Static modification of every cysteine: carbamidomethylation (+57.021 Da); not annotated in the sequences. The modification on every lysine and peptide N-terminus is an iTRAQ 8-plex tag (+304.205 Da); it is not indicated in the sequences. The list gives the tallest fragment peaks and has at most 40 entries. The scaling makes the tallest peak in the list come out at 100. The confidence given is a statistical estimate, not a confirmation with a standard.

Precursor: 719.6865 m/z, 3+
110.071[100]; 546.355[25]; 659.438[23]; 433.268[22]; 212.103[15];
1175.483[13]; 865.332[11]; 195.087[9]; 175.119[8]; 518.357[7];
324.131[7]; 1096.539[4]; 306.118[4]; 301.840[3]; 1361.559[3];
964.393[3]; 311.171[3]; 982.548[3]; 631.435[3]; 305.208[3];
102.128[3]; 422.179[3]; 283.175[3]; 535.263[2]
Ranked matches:
* QLLHGEPNVSY[Phospho]ICSR (0.95)
Molecular formula: C83[13C]7H146N26[15N]O30PS
Calculated mass: 2156.0392 Da
Error: -0.7 ppm
Matched intensity: 95%
Bonds covered: 10 of 14
Order taken from the database: G5-E6, P7-N8, S10-Y11, C13-S14
Labelled peaks: 110.071 -> imm. H, 546.355 -> b2, 659.438 -> b3, 433.268 -> b1, 212.103 -> PN internal, 1175.483 -> y9, 865.332 -> y6, 195.087 -> HG internal, 175.119 -> y1, 518.357 -> a2, 324.131 -> HGE internal, 306.118 -> HGE-H2O internal, 1361.559 -> y11, 964.393 -> y7, 311.171 -> PNV internal, 982.548 -> b6, 631.435 -> a3, 422.179 -> y3, 535.263 -> y4

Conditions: The analysed material came from Drosophila melanogaster. Recorded for this sample: material: male reproductive system (testis, accessory gland, ejaculatory duct, ejaculatory bulb); extract: TiO2 phosphopeptide enrichment; mixed conditions: Wolbachia wMel-infected and uninfected males, 3 replicates each. Protease for the digest: trypsin. Recorded with HCD fragmentation (instrument: Q Exactive HF).